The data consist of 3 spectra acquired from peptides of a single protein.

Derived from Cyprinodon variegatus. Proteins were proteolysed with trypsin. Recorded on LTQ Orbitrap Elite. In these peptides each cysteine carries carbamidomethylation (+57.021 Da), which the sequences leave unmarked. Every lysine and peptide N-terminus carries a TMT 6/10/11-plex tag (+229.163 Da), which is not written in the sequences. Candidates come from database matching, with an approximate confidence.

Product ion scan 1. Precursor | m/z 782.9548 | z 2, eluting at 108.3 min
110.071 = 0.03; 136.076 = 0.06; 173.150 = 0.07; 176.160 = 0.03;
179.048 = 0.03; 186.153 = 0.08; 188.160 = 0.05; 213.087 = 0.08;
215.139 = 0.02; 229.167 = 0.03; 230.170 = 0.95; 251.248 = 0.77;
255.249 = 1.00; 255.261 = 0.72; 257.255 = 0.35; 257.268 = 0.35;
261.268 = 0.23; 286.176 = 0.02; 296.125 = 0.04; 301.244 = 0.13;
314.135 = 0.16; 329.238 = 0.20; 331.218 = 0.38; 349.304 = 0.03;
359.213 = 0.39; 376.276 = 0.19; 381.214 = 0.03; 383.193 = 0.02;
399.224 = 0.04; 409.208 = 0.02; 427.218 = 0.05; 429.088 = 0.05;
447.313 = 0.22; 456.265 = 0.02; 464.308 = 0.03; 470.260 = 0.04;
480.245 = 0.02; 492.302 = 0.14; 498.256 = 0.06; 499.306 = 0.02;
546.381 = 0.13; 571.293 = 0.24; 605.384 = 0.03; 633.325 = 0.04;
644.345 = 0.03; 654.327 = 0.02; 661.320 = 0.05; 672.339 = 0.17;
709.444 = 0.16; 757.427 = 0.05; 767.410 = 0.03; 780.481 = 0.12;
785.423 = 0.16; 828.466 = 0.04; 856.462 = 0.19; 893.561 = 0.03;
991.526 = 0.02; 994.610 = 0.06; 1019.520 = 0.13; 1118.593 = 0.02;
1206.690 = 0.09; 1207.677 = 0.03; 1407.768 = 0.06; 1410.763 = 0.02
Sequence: EPDTLAYVAK
Match confidence: confident, 99%
Other possibilities: nothing close
Peak annotations:
110.071 = 0.03 n/a; 136.076 = 0.06 immonium Y; 173.150 = 0.07 n/a; 176.160 = 0.03 n/a;
179.048 = 0.03 n/a; 186.153 = 0.08 n/a; 188.160 = 0.05 n/a; 213.087 = 0.08 n/a;
215.139 = 0.02 n/a; 229.167 = 0.03 n/a; 230.170 = 0.95 tag ion; 251.248 = 0.77 n/a;
255.249 = 1.00 n/a; 255.261 = 0.72 n/a; 257.255 = 0.35 n/a; 257.268 = 0.35 n/a;
261.268 = 0.23 n/a; 286.176 = 0.02 internal TLA; 296.125 = 0.04 internal PDT-H2O; 301.244 = 0.13 n/a;
314.135 = 0.16 internal PDT; 329.238 = 0.20 n/a; 331.218 = 0.38 a1; 349.304 = 0.03 n/a;
359.213 = 0.39 b1; 376.276 = 0.19 y1; 381.214 = 0.03 n/a; 383.193 = 0.02 n/a;
399.224 = 0.04 n/a; 409.208 = 0.02 n/a; 427.218 = 0.05 internal PDTL; 429.088 = 0.05 n/a;
447.313 = 0.22 y2; 456.265 = 0.02 b2; 464.308 = 0.03 n/a; 470.260 = 0.04 n/a;
480.245 = 0.02 n/a; 492.302 = 0.14 n/a; 498.256 = 0.06 internal PDTLA; 499.306 = 0.02 n/a;
546.381 = 0.13 y3; 571.293 = 0.24 b3; 605.384 = 0.03 n/a; 633.325 = 0.04 n/a;
644.345 = 0.03 a4; 654.327 = 0.02 b4-H2O; 661.320 = 0.05 internal PDTLAY; 672.339 = 0.17 b4;
709.444 = 0.16 y4; 757.427 = 0.05 a5; 767.410 = 0.03 b5-H2O; 780.481 = 0.12 y5;
785.423 = 0.16 b5; 828.466 = 0.04 a6; 856.462 = 0.19 b6; 893.561 = 0.03 y6;
991.526 = 0.02 a7; 994.610 = 0.06 y7; 1019.520 = 0.13 b7; 1118.593 = 0.02 b8;
1206.690 = 0.09 y9; 1207.677 = 0.03 n/a; 1407.768 = 0.06 n/a; 1410.763 = 0.02 n/a

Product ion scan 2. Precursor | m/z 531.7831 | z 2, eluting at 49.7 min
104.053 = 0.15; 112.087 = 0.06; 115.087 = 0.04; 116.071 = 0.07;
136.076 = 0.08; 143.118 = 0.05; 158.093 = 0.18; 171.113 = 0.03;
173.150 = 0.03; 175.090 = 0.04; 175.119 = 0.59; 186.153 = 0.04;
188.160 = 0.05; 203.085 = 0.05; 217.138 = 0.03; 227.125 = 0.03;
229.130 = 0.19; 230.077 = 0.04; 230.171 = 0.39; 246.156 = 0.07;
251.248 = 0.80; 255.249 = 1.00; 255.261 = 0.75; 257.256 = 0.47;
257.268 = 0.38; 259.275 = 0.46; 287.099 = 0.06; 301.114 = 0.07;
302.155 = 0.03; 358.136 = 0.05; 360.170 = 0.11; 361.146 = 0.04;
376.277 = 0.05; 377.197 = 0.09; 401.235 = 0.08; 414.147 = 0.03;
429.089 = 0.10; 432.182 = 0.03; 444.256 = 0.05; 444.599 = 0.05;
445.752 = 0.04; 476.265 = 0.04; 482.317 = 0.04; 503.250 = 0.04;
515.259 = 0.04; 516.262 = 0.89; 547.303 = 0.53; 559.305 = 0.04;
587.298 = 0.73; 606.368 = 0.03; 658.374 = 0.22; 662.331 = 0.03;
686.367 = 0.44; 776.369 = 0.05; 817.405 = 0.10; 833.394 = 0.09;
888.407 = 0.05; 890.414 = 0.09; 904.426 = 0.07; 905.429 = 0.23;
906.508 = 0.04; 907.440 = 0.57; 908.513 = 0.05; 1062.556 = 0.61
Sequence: GNDAVMAR
Match confidence: confident, 99%
Other possibilities: nothing close
Peak annotations:
104.053 = 0.15 immonium M; 112.087 = 0.06 immonium R-NH3; 115.087 = 0.04 n/a; 116.071 = 0.07 n/a;
136.076 = 0.08 n/a; 143.118 = 0.05 n/a; 158.093 = 0.18 y1-NH3; 171.113 = 0.03 n/a;
173.150 = 0.03 n/a; 175.090 = 0.04 n/a; 175.119 = 0.59 y1; 186.153 = 0.04 n/a;
188.160 = 0.05 n/a; 203.085 = 0.05 n/a; 217.138 = 0.03 n/a; 227.125 = 0.03 n/a;
229.130 = 0.19 y2-NH3; 230.077 = 0.04 n/a; 230.171 = 0.39 tag ion; 246.156 = 0.07 y2;
251.248 = 0.80 n/a; 255.249 = 1.00 n/a; 255.261 = 0.75 n/a; 257.256 = 0.47 n/a;
257.268 = 0.38 n/a; 259.275 = 0.46 n/a; 287.099 = 0.06 n/a; 301.114 = 0.07 internal NDA;
302.155 = 0.03 internal AVM; 358.136 = 0.05 n/a; 360.170 = 0.11 y3-NH3; 361.146 = 0.04 n/a;
376.277 = 0.05 n/a; 377.197 = 0.09 y3; 401.235 = 0.08 b2; 414.147 = 0.03 n/a;
429.089 = 0.10 n/a; 432.182 = 0.03 n/a; 444.256 = 0.05 n/a; 444.599 = 0.05 n/a;
445.752 = 0.04 n/a; 476.265 = 0.04 y4; 482.317 = 0.04 n/a; 503.250 = 0.04 n/a;
515.259 = 0.04 n/a; 516.262 = 0.89 b3; 547.303 = 0.53 y5; 559.305 = 0.04 a4;
587.298 = 0.73 b4; 606.368 = 0.03 n/a; 658.374 = 0.22 a5; 662.331 = 0.03 y6;
686.367 = 0.44 b5; 776.369 = 0.05 y7; 817.405 = 0.10 b6; 833.394 = 0.09 n/a;
888.407 = 0.05 n/a; 890.414 = 0.09 n/a; 904.426 = 0.07 n/a; 905.429 = 0.23 n/a;
906.508 = 0.04 n/a; 907.440 = 0.57 n/a; 908.513 = 0.05 n/a; 1062.556 = 0.61 prec

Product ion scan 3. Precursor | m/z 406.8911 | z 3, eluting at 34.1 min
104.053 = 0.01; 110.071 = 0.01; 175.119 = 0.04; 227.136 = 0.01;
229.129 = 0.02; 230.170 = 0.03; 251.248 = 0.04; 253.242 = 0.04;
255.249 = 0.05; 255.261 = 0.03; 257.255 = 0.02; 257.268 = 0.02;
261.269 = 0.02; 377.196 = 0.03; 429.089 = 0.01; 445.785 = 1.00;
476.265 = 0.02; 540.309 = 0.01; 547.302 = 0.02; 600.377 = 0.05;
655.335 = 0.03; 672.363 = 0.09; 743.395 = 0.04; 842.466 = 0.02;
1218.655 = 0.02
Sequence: RGNDAVMAR
Match confidence: confident, 99%
Other possibilities: nothing close
Peak annotations:
104.053 = 0.01 immonium M; 110.071 = 0.01 n/a; 175.119 = 0.04 y1; 227.136 = 0.01 n/a;
229.129 = 0.02 y2-NH3; 230.170 = 0.03 tag ion; 251.248 = 0.04 n/a; 253.242 = 0.04 n/a;
255.249 = 0.05 n/a; 255.261 = 0.03 n/a; 257.255 = 0.02 n/a; 257.268 = 0.02 n/a;
261.269 = 0.02 n/a; 377.196 = 0.03 y3; 429.089 = 0.01 n/a; 445.785 = 1.00 n/a;
476.265 = 0.02 y4; 540.309 = 0.01 b3-NH3; 547.302 = 0.02 y5; 600.377 = 0.05 n/a;
655.335 = 0.03 b4-NH3; 672.363 = 0.09 b4; 743.395 = 0.04 b5; 842.466 = 0.02 b6;
1218.655 = 0.02 prec

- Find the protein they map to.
  aconitate hydratase (A0A3Q2DEW0).

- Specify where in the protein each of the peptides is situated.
  EPDTLAYVAK (330-339), RGNDAVMAR (680-688), GNDAVMAR (681-688).

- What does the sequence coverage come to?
  The coverage comes to 19 of 857 residues, or 2%.